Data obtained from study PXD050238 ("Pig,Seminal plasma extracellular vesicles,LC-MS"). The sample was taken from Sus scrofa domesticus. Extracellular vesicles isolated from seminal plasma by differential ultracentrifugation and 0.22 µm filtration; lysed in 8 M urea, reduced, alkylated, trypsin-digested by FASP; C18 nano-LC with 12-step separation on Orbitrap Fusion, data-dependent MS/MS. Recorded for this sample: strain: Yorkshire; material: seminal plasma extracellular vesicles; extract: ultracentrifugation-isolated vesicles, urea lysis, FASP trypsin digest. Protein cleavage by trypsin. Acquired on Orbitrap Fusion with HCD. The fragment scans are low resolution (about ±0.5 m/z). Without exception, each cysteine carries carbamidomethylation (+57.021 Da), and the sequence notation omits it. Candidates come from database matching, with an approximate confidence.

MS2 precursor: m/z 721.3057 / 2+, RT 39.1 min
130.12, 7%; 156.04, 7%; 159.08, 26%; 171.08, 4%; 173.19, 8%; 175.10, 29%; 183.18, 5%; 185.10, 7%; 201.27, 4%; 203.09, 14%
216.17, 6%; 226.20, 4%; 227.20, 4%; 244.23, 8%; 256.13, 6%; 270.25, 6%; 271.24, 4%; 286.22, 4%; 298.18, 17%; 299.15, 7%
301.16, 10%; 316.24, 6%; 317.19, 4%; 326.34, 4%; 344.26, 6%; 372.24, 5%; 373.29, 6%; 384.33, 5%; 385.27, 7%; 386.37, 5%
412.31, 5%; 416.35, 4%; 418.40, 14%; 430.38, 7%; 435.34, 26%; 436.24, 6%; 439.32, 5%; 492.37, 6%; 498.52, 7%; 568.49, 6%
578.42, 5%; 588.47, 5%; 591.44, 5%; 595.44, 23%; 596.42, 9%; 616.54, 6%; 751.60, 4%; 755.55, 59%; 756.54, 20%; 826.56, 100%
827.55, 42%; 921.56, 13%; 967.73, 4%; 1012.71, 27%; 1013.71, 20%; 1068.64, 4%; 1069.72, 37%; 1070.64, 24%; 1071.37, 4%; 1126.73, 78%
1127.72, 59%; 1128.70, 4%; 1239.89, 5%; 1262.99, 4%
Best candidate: DSLGGWACCPYR
Reliability: confident
Chemical formula: C61H88N18O19S2
Mass error: +3.7 ppm
Bonds covered: 8 of 11
Order taken from the database: D1-S2, P10-R12
Ions assigned: y3 at 435.34; y4 at 595.44; y5 at 755.55; y6 at 826.56; y7 at 1012.71; y8 at 1069.72; y9 at 1126.73; b2 at 203.09; b3 at 316.24; b4 at 373.29; b5 at 430.38; b6 at 616.54; y3-17 at 418.40; y4-17 at 578.42; b2-18 at 185.10; b3-18 at 298.18; b5-18 at 412.31; a6 at 588.47; y1 or a2 at 175.10; imm(W) at 159.08; y3+i at 436.24; y4+i at 596.42; y5+i at 756.54; y6+i at 827.55; y7+i at 1013.71; y8+i at 1070.64; y9+i at 1127.72